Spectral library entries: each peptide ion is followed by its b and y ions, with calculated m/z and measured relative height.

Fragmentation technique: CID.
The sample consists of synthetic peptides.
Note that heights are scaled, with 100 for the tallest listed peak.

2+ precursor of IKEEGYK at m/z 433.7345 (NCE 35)
147.113 4 y1
242.186 12 b2
250.639 1 b4^2
279.150 1 b5^2
310.176 2 y2
313.145 1 y5^2
367.198 15 y3
371.229 5 b3
377.193 46 y6^2
496.240 8 y4
500.271 3 b4
557.293 2 b5
625.283 100 y5
720.356 9 b6
753.378 21 y6

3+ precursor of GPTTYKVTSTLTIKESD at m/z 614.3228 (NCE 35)
221.077 4 y2
256.129 2 b3
296.153 1 y5^2
346.677 5 y6^2
350.119 3 y3
357.177 4 b4
374.205 2 b7^2
403.219 5 y7^2
424.729 3 b8^2
453.743 6 y8^2
468.245 5 b9^2
478.214 25 y4
497.259 10 y9^2
518.769 13 b10^2
520.240 10 b5
547.782 28 y10^2
575.311 53 b11^2
591.298 55 y5
597.317 25 y11^2
625.835 17 b12^2
648.335 9 b6
661.364 5 y12^2
682.377 10 b13^2
692.346 100 y6
742.896 14 y13^2
746.424 13 b14^2
747.404 13 b7
793.420 10 y14^2
805.430 20 y7
810.946 28 b15^2
843.943 12 y15^2
848.451 8 b8
854.462 55 b16^2
892.470 1 y16^2
906.478 2 y8
935.483 6 b9
993.510 3 y9
1036.531 8 b10
1094.558 1 y10
1149.615 3 b11
1250.663 1 b12
1321.721 1 y12
1363.747 1 b13

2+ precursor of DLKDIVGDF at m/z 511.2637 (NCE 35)
166.086 41 y1
229.118 15 b2
281.113 11 y2
293.166 1 b5^2
338.135 40 y3
342.700 2 b6^2
357.213 8 b3
371.211 1 b7^2
397.208 1 y7^2
428.724 22 b8^2
437.203 38 y4
453.750 1 y8^2
472.240 2 b4
550.287 1 y5
585.324 38 b5
665.314 20 y6
684.393 100 b6
741.414 13 b7
793.409 45 y7
856.441 75 b8
906.493 1 y8

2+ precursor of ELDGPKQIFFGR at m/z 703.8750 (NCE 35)
232.140 2 y2
243.134 1 b2
320.669 1 b6^2
358.161 1 b3
379.209 8 y3
384.214 1 y6^2
415.182 1 b4
441.240 1 b8^2
448.261 6 y7^2
496.787 6 y8^2
512.235 1 b5
514.774 1 b9^2
525.298 100 y9^2
526.277 24 y4
582.812 23 y10^2
588.308 1 b10^2
639.354 43 y11^2
639.361 43 y5
640.330 9 b6
767.420 27 y6
768.389 12 b7
881.473 3 b8
895.515 5 y7
992.568 9 y8
1028.541 2 b9
1049.589 9 y9
1164.616 6 y10
1175.609 1 b10
1232.631 1 b11
1277.700 1 y11

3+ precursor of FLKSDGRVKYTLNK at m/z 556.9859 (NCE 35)
195.131 1 b3^2
238.147 1 y4^2
261.156 7 y2
261.160 7 b2
296.160 1 b5^2
319.679 1 y5^2
374.240 1 y3
383.727 1 y6^2
389.255 1 b3
402.722 1 b7^2
433.261 1 y7^2
452.256 2 b8^2
475.287 5 y4
476.287 4 b4
511.311 1 y8^2
516.303 4 b9^2
539.822 98 y9^2
591.314 37 b5
597.336 6 y10^2
597.835 6 b10^2
638.351 4 y5
640.852 30 y11^2
648.335 2 b6
648.359 2 b11^2
704.899 100 y12^2
704.901 100 b12^2
761.441 20 y13^2
761.922 20 b13^2
766.446 1 y6
804.436 4 b7
865.514 1 y7
903.505 1 b8
1021.615 1 y8
1031.600 1 b9
1078.637 1 y9
1193.664 1 y10
1194.663 1 b10
1280.696 1 y11
1295.711 1 b11

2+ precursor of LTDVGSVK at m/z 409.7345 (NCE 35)
147.113 2 y1
215.139 34 b2
246.181 1 y2
302.669 1 y6^2
330.166 3 b3
333.213 1 y3
353.193 1 y7^2
390.235 11 y4
429.234 4 b4
486.256 1 b5
489.303 7 y5
573.288 1 b6
604.330 100 y6
672.356 1 b7
705.378 21 y7

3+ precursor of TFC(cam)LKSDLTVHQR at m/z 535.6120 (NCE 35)
152.092 1 y2^2
175.119 2 y1
249.123 7 b2
270.156 4 y4^2
303.178 7 y2
320.680 5 y5^2
325.670 1 b5^2
369.186 1 b6^2
377.222 24 y6^2
409.154 4 b3
426.700 1 b7^2
434.735 1 y7^2
440.236 31 y3
478.251 8 y8^2
483.242 1 b8^2
522.238 3 b4
533.766 1 b9^2
539.305 1 y4
542.299 2 y9^2
583.300 1 b10^2
598.841 17 y10^2
640.353 11 y5
650.333 2 b5
651.829 5 b11^2
678.856 100 y11^2
715.858 2 b12^2
737.365 1 b6
752.390 5 y12^2
753.437 3 y6
852.392 15 b7
868.464 1 y7
955.496 3 y8
965.476 3 b8
1066.524 4 b9
1083.591 1 y9
1165.592 2 b10
1302.651 1 b11

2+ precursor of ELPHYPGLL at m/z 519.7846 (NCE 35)
239.126 1 b4^2
243.134 24 b2
245.186 11 y2
302.207 3 y3
340.187 1 b3
350.195 1 y6^2
369.184 1 b6^2
397.695 8 b7^2
398.721 59 y7^2
399.260 59 y4
454.237 100 b8^2
455.263 9 y8^2
477.246 5 b4
562.324 7 y5
640.309 14 b5
699.382 3 y6
737.362 2 b6
794.383 13 b7
796.435 100 y7
907.467 40 b8
909.519 1 y8

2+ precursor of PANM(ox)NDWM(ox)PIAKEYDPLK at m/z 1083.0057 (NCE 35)
357.250 79 y3
430.175 7 b4
472.277 5 y4
544.218 11 b5
587.329 2 y10^2
635.340 33 y5
659.245 65 b6
660.847 1 y11^2
701.318 3 b12^2
764.383 30 y6
811.400 11 y13^2
845.325 12 b7
847.371 16 b14^2
868.422 11 y14^2
892.477 30 y7
904.885 45 b15^2
941.939 12 y15^2
963.515 50 y8
992.360 26 b8
998.961 19 y16^2
1009.953 42 b17^2
1034.479 25 y17^2
1173.651 100 y10
1202.497 14 b10
1273.534 16 b11
1320.687 22 y11
1401.629 11 b12
1506.766 79 y12
1530.672 14 b13
1621.793 7 y13
1693.735 12 b14
1735.836 3 y14
1808.762 98 b15
1996.914 4 y16

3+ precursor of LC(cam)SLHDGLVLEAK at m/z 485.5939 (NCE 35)
147.113 1 y1
174.100 1 y3^2
218.150 15 y2
230.642 1 y4^2
274.122 13 b2
280.176 3 y5^2
306.152 7 b5^2
336.718 1 y6^2
347.193 3 y3
361.154 2 b3
363.666 9 b6^2
365.229 1 y7^2
392.176 3 b7^2
448.718 4 b8^2
460.277 16 y4
474.238 3 b4
491.272 15 y9^2
498.253 9 b9^2
554.795 5 b10^2
559.345 17 y5
611.297 2 b5
619.316 6 b11^2
654.834 1 b12^2
671.345 100 y12^2
726.324 1 b6
729.451 8 y7
783.345 4 b7
844.477 9 y8
896.429 7 b8
981.536 1 y9
995.498 5 b9
1094.620 1 y10
1108.582 1 b10
1181.652 1 y11
1237.625 1 b11

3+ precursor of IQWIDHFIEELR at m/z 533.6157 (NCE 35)
175.119 1 y1
209.126 1 y3^2
242.150 9 b2
273.648 1 y4^2
288.203 2 y2
330.190 1 y5^2
397.203 1 b6^2
403.724 1 y6^2
417.246 1 y3
428.229 2 b3
470.737 1 b7^2
472.253 2 y7^2
527.279 1 b8^2
541.313 1 b4
546.288 3 y4
586.309 7 y9^2
591.801 1 b9^2
656.322 1 b10^2
656.340 1 b5
659.372 2 y5
679.349 100 y10^2
712.864 1 b11^2
743.378 7 y11^2
793.399 1 b6
806.441 1 y6
940.468 1 b7
943.500 1 y7
1053.552 1 b8
1058.526 1 y8
1171.611 1 y9
1182.594 1 b9

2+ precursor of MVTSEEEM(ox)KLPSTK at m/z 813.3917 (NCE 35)
231.116 1 b2
248.160 1 y2
332.164 1 b3
335.193 3 y3
410.733 1 y7^2
419.196 1 b4
432.245 41 y4
475.255 1 y8^2
539.776 2 y9^2
541.231 1 b9^2
545.329 8 y5
548.238 1 b5
604.297 1 y10^2
647.813 6 y11^2
673.424 5 y6
677.281 2 b6
689.815 2 b12^2
698.337 100 y12^2
740.339 2 b13^2
747.871 4 y13^2
806.324 1 b7
820.460 2 y7
949.502 6 y8
953.359 2 b8
1078.545 8 y9
1081.454 9 b9
1194.538 40 b10
1207.588 3 y10
1291.591 2 b11
1294.620 4 y11
1378.623 2 b12
1395.667 4 y12
1479.671 1 b13
1494.736 1 y13

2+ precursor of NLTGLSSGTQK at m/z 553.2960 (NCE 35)
228.134 28 b2
275.171 1 y2
304.156 1 y6^2
329.182 11 b3
376.219 4 y3
386.203 2 b4
389.209 1 y8^2
433.241 9 y4
439.733 9 y9^2
496.275 6 y10^2
499.287 19 b5
520.273 18 y5
586.320 6 b6
607.305 37 y6
673.352 3 b7
720.389 9 y7
730.373 2 b8
777.410 54 y8
831.421 1 b9
878.458 100 y9
959.479 3 b10
991.542 1 y10

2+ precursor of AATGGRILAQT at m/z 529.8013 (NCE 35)
244.129 2 b3
248.124 8 y2
301.151 20 b4
314.182 1 b7^2
319.161 28 y3
358.172 1 b5
370.724 1 b8^2
406.243 4 b9^2
408.240 1 y8^2
432.245 5 y4
458.764 30 y9^2
470.272 100 b10^2
494.283 1 y10^2
514.273 2 b6
545.329 2 y5
627.357 7 b7
701.430 1 y6
740.441 81 b8
758.452 3 y7
811.478 30 b9
815.473 7 y8
916.521 3 y9
939.537 4 b10